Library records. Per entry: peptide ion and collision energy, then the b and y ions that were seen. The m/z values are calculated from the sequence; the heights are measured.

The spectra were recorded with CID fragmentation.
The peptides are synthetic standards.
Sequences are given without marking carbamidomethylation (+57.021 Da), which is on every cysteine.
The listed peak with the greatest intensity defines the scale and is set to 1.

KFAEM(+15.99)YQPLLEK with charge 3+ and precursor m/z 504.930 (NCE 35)
147.11 0.004 <y1>
174.11 0.001 <b3++>
195.12 0.001 <y3++>
238.63 0.001 <b4++>
276.16 0.029 <y2>
276.17 0.029 <b2>
300.19 0.113 <y5++>
312.15 0.081 <b5++>
347.21 0.034 <b3>
364.22 0.012 <y6++>
389.24 0.027 <y3>
393.68 0.086 <b6++>
445.75 0.043 <y7++>
457.71 0.919 <b7++>
476.25 0.039 <b4>
519.27 0.010 <y8++>
562.78 0.016 <b9++>
583.79 0.018 <y9++>
599.38 1.000 <y5>
619.31 0.034 <y10++>
619.32 0.034 <b10++>
623.29 0.174 <b5>
692.84 0.020 <y11++>
727.43 0.068 <y6>
786.35 0.118 <b6>
890.50 0.031 <y7>
914.41 0.051 <b7>
1124.54 0.002 <b9>
1237.61 0.001 <y10>
1237.63 0.001 <b10>

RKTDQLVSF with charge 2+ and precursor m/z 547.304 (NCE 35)
166.09 0.092 <y1>
251.14 0.059 <b4++>
253.12 0.504 <y2>
285.20 0.048 <b2>
315.17 0.024 <b5++>
352.19 0.065 <y3>
371.71 0.087 <b6++>
386.25 0.042 <b3>
421.25 1.000 <b7++>
464.76 0.511 <b8++>
465.27 0.511 <y4>
469.25 0.007 <y8++>
501.28 0.468 <b4>
593.33 0.114 <y5>
629.34 0.106 <b5>
708.36 0.007 <y6>
742.42 0.275 <b6>
809.40 0.003 <y7>
841.49 0.881 <b7>
928.52 0.047 <b8>
937.50 0.003 <y8>

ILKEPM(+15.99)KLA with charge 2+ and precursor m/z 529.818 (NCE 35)
203.14 0.048 <y2>
227.18 0.167 <b2>
288.16 0.006 <y5++>
331.23 0.045 <y3>
355.27 0.109 <b3>
416.73 0.645 <y7++>
428.75 0.150 <b7++>
473.28 0.269 <y8++>
478.27 0.035 <y4>
484.31 0.475 <b4>
485.29 1.000 <b8++>
575.32 0.354 <y5>
581.37 0.006 <b5>
704.36 0.183 <y6>
728.40 0.055 <b6>
832.46 0.396 <y7>
856.50 0.156 <b7>
945.54 0.035 <y8>
969.58 0.003 <b8>

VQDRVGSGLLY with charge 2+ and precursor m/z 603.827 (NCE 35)
182.08 0.037 <y1>
228.13 0.041 <b2>
295.17 0.204 <y2>
328.18 0.001 <b6++>
343.16 0.022 <b3>
371.70 0.004 <b7++>
400.21 0.030 <b8++>
408.25 0.022 <y3>
456.75 0.288 <b9++>
465.27 0.025 <y4>
490.26 0.018 <y9++>
499.26 0.543 <b4>
513.29 1.000 <b10++>
552.30 0.021 <y5>
554.29 0.025 <y10++>
598.33 0.028 <b5>
609.32 0.001 <y6>
655.35 0.044 <b6>
708.39 0.025 <y7>
742.38 0.053 <b7>
799.41 0.053 <b8>
864.49 0.020 <y8>
912.49 0.562 <b9>
979.52 0.124 <y9>
1025.57 0.157 <b10>
1107.58 0.002 <y10>

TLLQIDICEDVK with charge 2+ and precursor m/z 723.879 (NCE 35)
215.14 0.082 <b2>
246.18 0.039 <y2>
328.22 0.137 <b3>
361.21 0.049 <y3>
382.19 0.006 <y6++>
439.70 0.059 <y7++>
456.28 0.186 <b4>
490.25 0.089 <y4>
496.24 0.020 <y8++>
560.27 0.096 <y9++>
569.37 0.231 <b5>
616.81 0.853 <y10++>
650.28 0.347 <y5>
673.36 0.047 <y11++>
684.39 0.136 <b6>
763.37 0.176 <y6>
797.48 0.120 <b7>
878.39 1.000 <y7>
957.51 0.048 <b8>
991.48 0.820 <y8>
1086.55 0.049 <b9>
1119.54 0.394 <y9>
1201.58 0.060 <b10>
1232.62 0.226 <y10>
1300.65 0.096 <b11>

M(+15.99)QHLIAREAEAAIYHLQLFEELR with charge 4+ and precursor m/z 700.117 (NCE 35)
207.08 0.007 <b3++>
209.13 0.006 <y3++>
263.63 0.003 <b4++>
276.10 0.062 <b2>
288.20 0.375 <y2>
289.49 0.055 <b7+++>
332.51 0.014 <b8+++>
347.18 0.022 <y5++>
355.69 0.027 <b6++>
356.19 0.019 <b9+++>
395.55 0.053 <y9+++>
399.20 0.028 <b10+++>
413.16 0.119 <b3>
417.25 0.112 <y3>
422.88 0.017 <b11+++>
446.56 0.010 <b12+++>
467.75 0.016 <y7++>
484.25 0.030 <b13+++>
487.60 0.019 <y11+++>
498.26 0.175 <b8++>
511.28 0.016 <y12+++>
524.30 0.076 <y8++>
526.24 0.091 <b4>
533.78 0.115 <b9++>
534.96 0.046 <y13+++>
546.29 0.145 <y4>
584.29 0.675 <b15+++>
592.82 0.203 <y9++>
598.30 0.193 <b10++>
601.65 0.053 <y15+++>
621.99 0.260 <b16+++>
639.33 0.070 <b5>
664.68 1.000 <b17+++>
669.34 0.764 <b12++>
674.36 0.206 <y10++>
693.36 0.341 <y5>
710.37 0.040 <b6>
720.38 0.205 <y18+++>
725.88 0.436 <b13++>
730.90 0.070 <y11++>
751.39 0.052 <b19+++>
766.42 0.110 <y12++>
801.94 0.169 <y13++>
806.44 0.503 <y6>
807.41 0.605 <b14++>
866.46 0.109 <y14++>
866.47 0.109 <b7>
875.94 0.251 <b15++>
884.14 0.100 <y22+++>
901.98 0.118 <y15++>
932.48 0.078 <b16++>
934.50 0.549 <y7>
995.51 0.015 <b8>
1044.55 0.042 <y17++>
1047.58 0.227 <y8>
1066.55 0.019 <b9>
1136.61 0.009 <y19++>
1184.64 0.029 <y9>
1191.11 0.040 <b20++>
1193.15 0.007 <y20++>
1195.59 0.009 <b10>
1266.63 0.002 <b11>
1337.66 0.014 <b12>
1347.71 0.030 <y10>
1450.75 0.015 <b13>
1460.79 0.004 <y11>
1613.81 0.013 <b14>

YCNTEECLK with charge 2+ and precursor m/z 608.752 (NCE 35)
260.20 0.017 <y2>
275.14 0.012 <y4++>
324.10 0.379 <b2>
339.66 0.001 <y5++>
390.18 0.001 <y6++>
420.23 0.090 <y3>
438.14 0.046 <b3>
447.21 0.001 <y7++>
527.22 0.177 <y8++>
539.19 0.047 <b4>
549.27 0.173 <y4>
668.23 0.039 <b5>
678.31 0.163 <y5>
779.36 0.233 <y6>
797.28 0.021 <b6>
893.40 1.000 <y7>
957.31 0.010 <b7>
1053.43 0.093 <y8>
1070.39 0.038 <b8>

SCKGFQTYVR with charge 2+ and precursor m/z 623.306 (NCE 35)
175.12 0.005 <y1>
248.07 0.128 <b2>
274.19 0.025 <y2>
376.16 0.039 <b3>
405.18 0.011 <b7++>
407.22 0.010 <y6++>
433.19 0.049 <b4>
437.25 0.064 <y3>
499.77 0.548 <y8++>
536.25 0.019 <b9++>
538.30 0.142 <y4>
580.25 0.258 <b5>
666.36 0.152 <y5>
708.31 0.038 <b6>
809.36 0.023 <b7>
813.43 0.143 <y6>
870.45 1.000 <y7>
972.42 0.024 <b8>
998.54 0.225 <y8>
1071.49 0.068 <b9>

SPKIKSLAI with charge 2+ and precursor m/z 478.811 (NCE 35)
185.09 0.110 <b2>
203.14 0.151 <y2>
266.18 0.003 <y5++>
313.19 0.133 <b3>
316.22 0.011 <y3>
321.20 0.034 <b6++>
386.77 1.000 <y7++>
403.26 0.022 <y4>
413.26 0.769 <b8++>
426.27 0.277 <b4>
435.29 0.308 <y8++>
531.35 0.205 <y5>
554.37 0.099 <b5>
641.40 0.236 <b6>
644.43 0.312 <y6>
754.48 0.178 <b7>
772.53 0.175 <y7>
825.52 0.133 <b8>
869.58 0.004 <y8>

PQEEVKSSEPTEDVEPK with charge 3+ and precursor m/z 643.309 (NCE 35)
187.11 0.001 <y3++>
226.12 0.167 <b2>
236.64 0.001 <y4++>
244.17 0.242 <y2>
294.16 0.001 <y5++>
355.16 0.137 <b3>
356.19 0.036 <b6++>
373.21 0.021 <y3>
399.70 0.014 <b7++>
409.20 0.006 <y7++>
443.22 0.084 <b8++>
457.73 0.418 <y8++>
472.28 0.290 <y4>
484.20 0.140 <b4>
507.74 0.104 <b9++>
522.25 0.005 <y9++>
556.27 0.057 <b10++>
583.27 0.259 <b5>
587.30 0.067 <y5>
606.79 0.025 <b11++>
609.28 0.017 <y11++>
671.31 0.117 <b12++>
673.33 0.097 <y12++>
711.37 0.118 <b6>
716.35 0.095 <y6>
722.86 0.214 <y13++>
728.83 0.459 <b13++>
778.36 0.123 <b14++>
787.38 0.137 <y14++>
798.40 0.023 <b7>
817.39 0.116 <y7>
842.88 0.563 <b15++>
851.90 1.000 <y15++>
885.43 0.027 <b8>
891.41 0.019 <b16++>
914.45 0.730 <y8>
1014.47 0.265 <b9>
1043.49 0.037 <y9>
1111.53 0.002 <b10>
1130.52 0.049 <y10>
1212.57 0.004 <b11>
1217.55 0.076 <y11>
1341.62 0.006 <b12>
1345.65 0.004 <y12>
1444.72 0.001 <y13>
1456.64 0.001 <b13>
1555.71 0.001 <b14>